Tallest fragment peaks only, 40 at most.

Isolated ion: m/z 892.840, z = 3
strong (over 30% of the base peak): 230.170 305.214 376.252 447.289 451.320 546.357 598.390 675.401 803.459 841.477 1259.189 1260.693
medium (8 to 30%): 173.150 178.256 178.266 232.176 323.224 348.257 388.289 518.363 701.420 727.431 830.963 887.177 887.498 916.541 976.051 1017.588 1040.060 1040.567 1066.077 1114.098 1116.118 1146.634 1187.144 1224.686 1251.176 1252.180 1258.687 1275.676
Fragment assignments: y1 (451.320), y2 (598.390), y3 (727.431), y4 (841.477), y6++ (701.420), y12++ (1066.077), b1 (376.252), b2 (447.289), b3 (546.357), b4 (675.401), b5 (803.459), b6 (916.541), b7 (1017.588), b8 (1146.634), b9 (1275.676), b13++ (1040.060), a1 (348.257), a3 (518.363), whole tag (305.214), b13++ 13C (1040.567)
Best match: [TMTpro]-AAVEQLTEEQK[TMTpro]NEFK[TMTpro] (confidence 99%)
Mods: a TMTpro tag on the N-terminus, a TMTpro tag on K11 and a TMTpro tag on K15 | Monoisotopic mass: 2675.4952 Da | Matched intensity: 61% | Bond coverage: 13 of 14 | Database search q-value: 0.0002 | Protein: Troponin C, slow skeletal and cardiac muscles (Tnnc1, P19123) | Protein's organism: Mus musculus

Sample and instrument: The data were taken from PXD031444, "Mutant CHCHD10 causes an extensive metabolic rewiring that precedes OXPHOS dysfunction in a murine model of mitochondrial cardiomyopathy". The sample under study is from Mus musculus. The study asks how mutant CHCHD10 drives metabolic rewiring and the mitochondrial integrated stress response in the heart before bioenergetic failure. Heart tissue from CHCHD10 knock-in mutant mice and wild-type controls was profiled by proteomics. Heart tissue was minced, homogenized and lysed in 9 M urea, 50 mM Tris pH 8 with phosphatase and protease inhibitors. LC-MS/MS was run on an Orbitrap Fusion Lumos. The proteins underwent trypsin digestion. Tandem mass spectra were obtained on Orbitrap Fusion Lumos by means of HCD fragmentation.